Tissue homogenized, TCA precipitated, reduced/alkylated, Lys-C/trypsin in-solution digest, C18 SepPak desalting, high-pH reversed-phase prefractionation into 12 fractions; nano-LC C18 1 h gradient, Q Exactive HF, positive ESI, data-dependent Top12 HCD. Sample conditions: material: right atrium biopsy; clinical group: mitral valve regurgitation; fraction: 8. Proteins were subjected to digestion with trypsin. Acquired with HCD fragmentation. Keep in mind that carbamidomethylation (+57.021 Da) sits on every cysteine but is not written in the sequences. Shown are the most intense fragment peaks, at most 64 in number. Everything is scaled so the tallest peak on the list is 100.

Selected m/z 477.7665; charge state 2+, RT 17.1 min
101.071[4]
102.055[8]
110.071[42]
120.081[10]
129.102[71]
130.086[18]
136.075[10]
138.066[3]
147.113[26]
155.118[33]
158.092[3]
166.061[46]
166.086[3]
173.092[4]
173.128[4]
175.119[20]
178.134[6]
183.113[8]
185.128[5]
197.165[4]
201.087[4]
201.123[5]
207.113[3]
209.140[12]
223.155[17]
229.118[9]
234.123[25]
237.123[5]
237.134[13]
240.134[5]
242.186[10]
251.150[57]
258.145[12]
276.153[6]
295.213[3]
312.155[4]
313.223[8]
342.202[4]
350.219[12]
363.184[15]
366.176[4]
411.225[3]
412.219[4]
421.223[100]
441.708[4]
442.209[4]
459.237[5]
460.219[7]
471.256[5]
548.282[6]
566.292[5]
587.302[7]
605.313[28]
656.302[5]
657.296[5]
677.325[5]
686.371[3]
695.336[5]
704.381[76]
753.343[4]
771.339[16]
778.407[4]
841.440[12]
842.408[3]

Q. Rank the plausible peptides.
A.
1. IHVELSEK - 99%

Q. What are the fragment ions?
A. 147.113 -> y_1, 276.153 -> y_2, 363.184 -> y_3, 605.313 -> y_5, 704.381 -> y_6, 841.440 -> y_7, 421.223 -> y_7^2, 251.150 -> b_2, 350.219 -> b_3, 240.134 -> b_4^2, 129.102 -> y_1-18, 130.086 -> y_1-17, 258.145 -> y_2-18, 587.302 -> y_5-18, 686.371 -> y_6-18, 412.219 -> y_7-18^2, 223.155 -> a_2, 173.128 -> int. LS-28, 183.113 -> int. LS-18, 201.123 -> int. LS, 209.140 -> int. HV-28, 229.118 -> int. VE, 237.134 -> int. HV, 342.202 -> int. VEL, 366.176 -> int. HVE, 102.055 -> imm E, 110.071 -> imm H

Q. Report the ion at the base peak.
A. The peak at m/z 421.223 belongs to y_7^2, i.e. the last 7 residues (HVELSEK), charge 2+.